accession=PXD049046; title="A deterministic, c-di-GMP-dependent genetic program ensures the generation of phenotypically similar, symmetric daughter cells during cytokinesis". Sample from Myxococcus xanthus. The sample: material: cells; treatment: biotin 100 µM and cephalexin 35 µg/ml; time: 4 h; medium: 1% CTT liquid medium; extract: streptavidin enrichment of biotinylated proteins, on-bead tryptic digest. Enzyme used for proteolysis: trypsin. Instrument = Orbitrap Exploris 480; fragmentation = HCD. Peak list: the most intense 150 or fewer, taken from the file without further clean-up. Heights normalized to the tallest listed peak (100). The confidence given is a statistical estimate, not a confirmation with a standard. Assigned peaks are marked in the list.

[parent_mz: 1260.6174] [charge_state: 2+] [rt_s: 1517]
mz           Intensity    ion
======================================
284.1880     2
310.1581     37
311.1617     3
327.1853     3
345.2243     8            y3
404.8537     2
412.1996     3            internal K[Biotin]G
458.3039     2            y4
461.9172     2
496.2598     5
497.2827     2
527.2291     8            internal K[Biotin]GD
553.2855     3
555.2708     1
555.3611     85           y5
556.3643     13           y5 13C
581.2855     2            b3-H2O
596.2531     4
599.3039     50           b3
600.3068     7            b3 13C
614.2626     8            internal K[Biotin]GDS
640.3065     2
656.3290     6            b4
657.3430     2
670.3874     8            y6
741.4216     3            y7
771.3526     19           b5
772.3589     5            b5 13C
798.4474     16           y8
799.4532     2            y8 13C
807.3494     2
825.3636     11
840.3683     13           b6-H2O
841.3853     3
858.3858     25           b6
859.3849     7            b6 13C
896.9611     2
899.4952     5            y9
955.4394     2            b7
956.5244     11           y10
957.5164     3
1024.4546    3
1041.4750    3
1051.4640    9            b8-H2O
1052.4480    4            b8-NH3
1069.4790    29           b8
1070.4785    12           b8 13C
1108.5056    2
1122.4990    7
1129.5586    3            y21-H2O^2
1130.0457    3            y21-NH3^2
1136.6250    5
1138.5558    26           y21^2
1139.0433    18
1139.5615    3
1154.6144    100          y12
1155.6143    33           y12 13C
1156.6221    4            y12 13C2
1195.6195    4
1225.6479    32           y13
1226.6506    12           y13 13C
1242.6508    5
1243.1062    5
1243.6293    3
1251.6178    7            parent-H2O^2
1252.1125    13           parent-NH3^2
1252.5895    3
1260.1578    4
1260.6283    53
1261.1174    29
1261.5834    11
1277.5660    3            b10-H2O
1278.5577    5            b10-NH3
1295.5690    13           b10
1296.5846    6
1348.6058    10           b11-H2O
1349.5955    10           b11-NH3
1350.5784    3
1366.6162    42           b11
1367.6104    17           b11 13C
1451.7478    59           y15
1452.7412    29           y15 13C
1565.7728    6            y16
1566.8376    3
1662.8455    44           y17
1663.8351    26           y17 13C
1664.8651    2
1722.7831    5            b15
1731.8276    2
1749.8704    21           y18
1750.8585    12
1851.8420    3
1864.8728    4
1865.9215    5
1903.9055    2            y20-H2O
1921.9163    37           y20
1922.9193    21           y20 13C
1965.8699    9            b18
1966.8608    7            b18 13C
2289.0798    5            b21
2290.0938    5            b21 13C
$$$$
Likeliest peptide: MIK[Biotin]GDSPNPEAPTGTGADPLIGR
Certainty: very low